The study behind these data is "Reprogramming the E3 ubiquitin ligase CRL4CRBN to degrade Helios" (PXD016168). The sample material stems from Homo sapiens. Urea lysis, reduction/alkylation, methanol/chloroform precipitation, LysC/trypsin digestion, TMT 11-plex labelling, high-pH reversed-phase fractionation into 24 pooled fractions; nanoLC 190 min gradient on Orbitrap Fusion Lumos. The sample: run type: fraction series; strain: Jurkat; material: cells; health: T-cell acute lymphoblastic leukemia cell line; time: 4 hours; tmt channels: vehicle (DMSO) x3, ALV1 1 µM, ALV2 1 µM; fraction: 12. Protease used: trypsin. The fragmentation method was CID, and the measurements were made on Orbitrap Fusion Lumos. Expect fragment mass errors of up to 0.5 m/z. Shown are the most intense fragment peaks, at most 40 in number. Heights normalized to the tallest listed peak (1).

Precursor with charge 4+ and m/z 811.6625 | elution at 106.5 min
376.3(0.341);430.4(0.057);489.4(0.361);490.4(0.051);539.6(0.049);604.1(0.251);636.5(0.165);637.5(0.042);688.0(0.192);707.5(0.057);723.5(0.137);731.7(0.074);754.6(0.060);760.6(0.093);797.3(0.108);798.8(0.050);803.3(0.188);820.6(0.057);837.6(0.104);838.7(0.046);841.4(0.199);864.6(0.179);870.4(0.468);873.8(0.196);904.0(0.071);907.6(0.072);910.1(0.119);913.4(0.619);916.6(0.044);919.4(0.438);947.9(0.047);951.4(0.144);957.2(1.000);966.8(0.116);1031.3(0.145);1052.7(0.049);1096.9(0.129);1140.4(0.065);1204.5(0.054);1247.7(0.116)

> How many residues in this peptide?
25 amino acid residues.

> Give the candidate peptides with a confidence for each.
[+229.1629]-HSTPHAAFQPNSQIGEEMSQNSFIK[+229.1629]
Match probability: 0.99
Close rivals: none

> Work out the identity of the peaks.
y_1	376.3
y_2	489.4
y_2 isotope	490.4
b_9++	604.1
y_3	636.5
y_3 isotope	637.5
b_17+++	688.0
y_4	723.5
b_19+++	760.6
b_20+++	803.3
y_5-NH3	820.6
y_5	837.6
y_5 isotope	838.7
b_21+++	841.4
y_13++ or b_22+++	870.4
b_14++	873.8
b_23+++	919.4
b_24+++	957.2
b_16++	966.8
b_17++	1031.3
y_7	1052.7
b_18++	1096.9

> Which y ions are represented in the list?
y1, y2, y3, y4, y5 and y7.